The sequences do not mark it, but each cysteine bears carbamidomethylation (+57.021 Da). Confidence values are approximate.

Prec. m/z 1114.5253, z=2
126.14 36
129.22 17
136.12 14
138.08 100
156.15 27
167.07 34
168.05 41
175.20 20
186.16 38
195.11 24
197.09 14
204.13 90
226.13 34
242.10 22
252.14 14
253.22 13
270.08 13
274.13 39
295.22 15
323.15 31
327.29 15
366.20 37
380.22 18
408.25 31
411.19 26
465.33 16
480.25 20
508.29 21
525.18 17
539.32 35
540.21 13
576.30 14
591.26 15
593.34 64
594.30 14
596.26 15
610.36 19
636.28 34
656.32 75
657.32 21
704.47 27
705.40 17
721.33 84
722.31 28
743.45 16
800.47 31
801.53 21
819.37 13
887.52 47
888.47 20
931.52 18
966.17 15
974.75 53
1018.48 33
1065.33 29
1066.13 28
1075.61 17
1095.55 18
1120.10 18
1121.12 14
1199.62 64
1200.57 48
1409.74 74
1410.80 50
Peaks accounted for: 175.20 is y1, 656.32 is y5, 743.45 is y6, 800.47 is y7, 887.52 is y8, 1199.62 is y11, 1409.74 is y13, 974.75 is y18 2+, 819.37 is b7, 1095.55 is y10-NH3, 408.25 is b4-H3PO4, 465.33 is b5-H3PO4, 593.34 is b6-H3PO4, 721.33 is b7-H3PO4, 931.52 is b9-H3PO4, 1018.48 is b10-H3PO4, 594.30 is b6-H3PO4 isotope, 657.32 is y5 isotope, 722.31 is b7-H3PO4 isotope, 1200.57 is y11 isotope, 1410.80 is y13 isotope
Best candidate: LS(ph)PQGQQPLSPQSGSPQQQR
Chance of being right: 0.99
Mods: phosphorylation on S2
Theoretical neutral mass: 2227.0383 Da
Error: -1.0 ppm
Intensity explained: 42%
Cleavages seen: 8 of 19

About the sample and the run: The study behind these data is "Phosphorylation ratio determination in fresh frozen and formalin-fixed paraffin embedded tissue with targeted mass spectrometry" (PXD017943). The biological source of the sample is Homo sapiens. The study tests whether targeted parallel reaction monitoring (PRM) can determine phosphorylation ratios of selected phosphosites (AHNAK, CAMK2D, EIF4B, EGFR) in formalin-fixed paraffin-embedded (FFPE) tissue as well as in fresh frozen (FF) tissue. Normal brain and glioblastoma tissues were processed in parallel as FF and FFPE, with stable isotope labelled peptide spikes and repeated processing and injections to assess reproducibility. Sample conditions: material: fresh frozen brain tissue; clinical group: normal brain. Instrument: Orbitrap Fusion Lumos. Fragment m/z values are accurate only to about 0.5.